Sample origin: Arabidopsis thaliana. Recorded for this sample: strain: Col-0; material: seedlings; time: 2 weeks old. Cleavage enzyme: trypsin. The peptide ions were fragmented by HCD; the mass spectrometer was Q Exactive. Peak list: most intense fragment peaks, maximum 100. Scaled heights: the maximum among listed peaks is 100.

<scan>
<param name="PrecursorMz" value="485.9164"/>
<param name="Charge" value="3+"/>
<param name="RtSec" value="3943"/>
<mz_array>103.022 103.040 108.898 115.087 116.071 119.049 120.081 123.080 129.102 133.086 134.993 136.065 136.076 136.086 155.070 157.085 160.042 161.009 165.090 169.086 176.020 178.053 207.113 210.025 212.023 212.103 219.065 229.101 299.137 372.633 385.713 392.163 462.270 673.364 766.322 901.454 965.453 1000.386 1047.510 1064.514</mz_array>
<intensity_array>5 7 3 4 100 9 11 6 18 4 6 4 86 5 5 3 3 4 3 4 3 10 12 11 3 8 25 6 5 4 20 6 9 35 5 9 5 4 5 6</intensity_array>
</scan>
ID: SFKVPNPMYYIP (confidence 99%)
PTMs: none
Formula: C71H102N14O17S
Theoretical neutral mass: 1454.7268 Da
Error: +0.4 ppm
Explained intensity: 66%
Observed mass: 1454.727 Da
Peak annotations:
ion	m/z
y1	116.071
b4	462.270
b6	673.364
b7(2+)	385.713
b8	901.454
b9	1064.514
b9-17	1047.510
a2	207.113
int. PN	212.103
int. PM	229.101
int. PMY	392.163
int. PNPMYY	766.322
F immonium	120.081
Y immonium	136.076